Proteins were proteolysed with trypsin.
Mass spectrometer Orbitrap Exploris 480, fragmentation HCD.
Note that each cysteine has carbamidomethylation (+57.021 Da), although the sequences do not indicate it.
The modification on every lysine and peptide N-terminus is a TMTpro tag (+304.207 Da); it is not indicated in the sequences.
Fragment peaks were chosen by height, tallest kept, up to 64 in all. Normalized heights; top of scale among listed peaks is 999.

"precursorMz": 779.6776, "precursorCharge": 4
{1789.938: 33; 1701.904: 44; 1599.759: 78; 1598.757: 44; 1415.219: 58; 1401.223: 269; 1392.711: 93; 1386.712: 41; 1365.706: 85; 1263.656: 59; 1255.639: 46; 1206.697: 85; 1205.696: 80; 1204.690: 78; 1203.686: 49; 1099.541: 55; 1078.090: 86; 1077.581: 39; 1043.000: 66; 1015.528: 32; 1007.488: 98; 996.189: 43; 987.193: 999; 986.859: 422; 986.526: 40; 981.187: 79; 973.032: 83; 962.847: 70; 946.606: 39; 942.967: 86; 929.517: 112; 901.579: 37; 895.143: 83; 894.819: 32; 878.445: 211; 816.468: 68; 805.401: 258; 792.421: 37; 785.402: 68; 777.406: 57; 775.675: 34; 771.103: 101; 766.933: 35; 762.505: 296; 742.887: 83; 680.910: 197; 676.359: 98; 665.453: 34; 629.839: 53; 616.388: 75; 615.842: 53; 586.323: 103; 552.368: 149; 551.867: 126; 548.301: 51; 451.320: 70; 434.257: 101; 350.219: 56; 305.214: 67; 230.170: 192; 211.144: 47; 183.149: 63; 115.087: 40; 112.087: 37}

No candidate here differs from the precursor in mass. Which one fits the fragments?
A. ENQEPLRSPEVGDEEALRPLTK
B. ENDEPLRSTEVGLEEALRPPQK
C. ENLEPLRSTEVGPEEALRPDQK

Pick A, ENQEPLRSPEVGDEEALRPLTK. b and y ions matched to peaks: 28 for A, 4 for B and 4 for C.

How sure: 99%
Labelled peaks: 451.320 y1 | 552.368 y2 | 665.453 y3 | 762.505 y4 | 551.867 y7++ | 616.388 y8++ | 680.910 y9++ | 766.933 y11++ | 816.468 y12++ | 929.517 y14++ | 973.032 y15++ | 771.103 y18+++ | 894.819 y21+++ | 434.257 b1 | 548.301 b2 | 676.359 b3 | 805.401 b4 | 1015.528 b6 | 586.323 b7++ | 629.839 b8++ | 742.887 b10++ | 792.421 b11++ | 878.445 b13++ | 942.967 b14++ | 1007.488 b15++ | 1043.000 b16++ | 1099.541 b17++ | 785.402 b18+++ | 901.579 y5-NH3 | 777.406 a4 | 183.149 internal-PL-CO | 211.144 internal-PL | 112.087 imm R-NH3 | 305.214 cleaved tag